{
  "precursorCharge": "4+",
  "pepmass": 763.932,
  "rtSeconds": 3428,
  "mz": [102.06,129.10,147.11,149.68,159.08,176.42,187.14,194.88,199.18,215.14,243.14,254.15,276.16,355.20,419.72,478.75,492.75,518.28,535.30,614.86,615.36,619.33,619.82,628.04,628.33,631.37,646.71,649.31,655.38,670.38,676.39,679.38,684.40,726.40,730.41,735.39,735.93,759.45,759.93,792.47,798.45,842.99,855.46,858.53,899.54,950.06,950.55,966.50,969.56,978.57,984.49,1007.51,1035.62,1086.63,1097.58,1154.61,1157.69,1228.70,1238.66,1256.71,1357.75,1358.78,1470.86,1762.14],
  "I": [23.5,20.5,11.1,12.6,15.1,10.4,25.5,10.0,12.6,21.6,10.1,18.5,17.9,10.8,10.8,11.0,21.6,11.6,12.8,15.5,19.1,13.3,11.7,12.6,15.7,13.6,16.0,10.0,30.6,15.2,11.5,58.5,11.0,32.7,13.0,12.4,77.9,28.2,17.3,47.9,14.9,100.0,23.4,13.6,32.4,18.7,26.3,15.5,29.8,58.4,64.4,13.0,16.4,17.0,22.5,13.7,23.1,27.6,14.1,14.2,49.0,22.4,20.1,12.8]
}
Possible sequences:
1. ADINKIAEELGTLTILEAADLVKLLEEK	99%
PTMs: none
Molecular formula: C136H234N32O46
Monoisotopic mass: 3051.6955 Da
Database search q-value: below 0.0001
Protein match: Large ribosomal subunit protein bL12 (rplL, B2UQY3)
Organism: Akkermansia muciniphila
Stretches of unproven order: A1-I6, D20-L21, L25-E26
Peaks accounted for:
y15(2+) 842.99
y13(2+) 735.93
b9 984.49
y12(2+) 679.38
y18(2+) 978.57
y12 1357.75
y14(2+) 792.47
b7 726.40
y16(2+) 899.54
b6 655.38
y18-H2O(2+) 969.56
y6 759.45
y11 1228.70
TL-CO internal 187.14
E immonium 102.06
b8 855.46
y10 1157.69
b10 1097.58
TL internal 215.14
b9(2+) 492.75
y1-H2O 129.10
y13 1470.86
y11(2+)+i 615.36
y17(2+) 950.06
y2 276.16
y9 1086.63
b12(2+) 628.33
y11(2+) 614.86
b9-H2O 966.50
y12-H2O(2+) 670.38
a2 159.08
b11 1154.61
y5 631.37
y7 858.53
b12-H2O(2+) 619.33
y9-NH3(2+) 535.30
b14(2+) 735.39
b12-NH3(2+) 619.82
y4 518.28
y1 147.11
b8-NH3(2+) 419.72
b7-NH3(2+) 355.20

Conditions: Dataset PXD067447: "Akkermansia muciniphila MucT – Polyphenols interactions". Species: Akkermansia muciniphila ATCC BAA-835. The sample: strain: MucT (ATCC BAA-835); material: cells; medium: basal medium; treatment: vehicle control; time: 21 h. The digestion used trypsin. Instrument: Orbitrap Exploris 480 (fragmentation by HCD).